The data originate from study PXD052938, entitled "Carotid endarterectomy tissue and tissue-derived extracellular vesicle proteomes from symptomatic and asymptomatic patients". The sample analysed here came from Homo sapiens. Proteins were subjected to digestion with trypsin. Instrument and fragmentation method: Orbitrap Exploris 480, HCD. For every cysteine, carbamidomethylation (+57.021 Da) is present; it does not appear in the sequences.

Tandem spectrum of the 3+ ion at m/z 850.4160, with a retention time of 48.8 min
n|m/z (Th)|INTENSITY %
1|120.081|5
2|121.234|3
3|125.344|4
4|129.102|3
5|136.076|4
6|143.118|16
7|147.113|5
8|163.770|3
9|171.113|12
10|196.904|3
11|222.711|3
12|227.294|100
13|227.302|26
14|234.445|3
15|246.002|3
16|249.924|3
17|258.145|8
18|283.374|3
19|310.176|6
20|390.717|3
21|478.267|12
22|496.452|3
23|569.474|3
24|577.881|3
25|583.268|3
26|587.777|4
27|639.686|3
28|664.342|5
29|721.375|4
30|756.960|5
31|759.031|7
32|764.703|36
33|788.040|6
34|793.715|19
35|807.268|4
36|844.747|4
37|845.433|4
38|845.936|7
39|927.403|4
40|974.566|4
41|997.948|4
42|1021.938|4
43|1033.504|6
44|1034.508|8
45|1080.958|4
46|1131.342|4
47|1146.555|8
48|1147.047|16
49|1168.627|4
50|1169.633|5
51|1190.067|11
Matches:
  AVSPENM(+31.99)VTFSENHGVVIQPAYK, probability 0.40
  none of these, probability 0.60
Fragment ions:
| m/z | ion |
|---|---|
| 147.113 | y1+ |
| 310.176 | y2+ |
| 478.267 | y4+ |
| 974.566 | y9+ |
| 721.375 | y13++ |
| 845.433 | y15++ |
| 1033.504 | y18++ |
| 1146.555 | y20++ |
| 764.703 | y20+++ |
| 1190.067 | y21++ |
| 793.715 | y21+++ |
| 171.113 | b2+ |
| 258.145 | b3+ |
| 129.102 | y1-H2O+ |
| 143.118 | a2+ |
| 844.747 | prec-NH3+++ |
| 120.081 | imm F |
| 136.076 | imm Y |
| 845.936 | y15++ 13C |
| 1147.047 | y20++ 13C |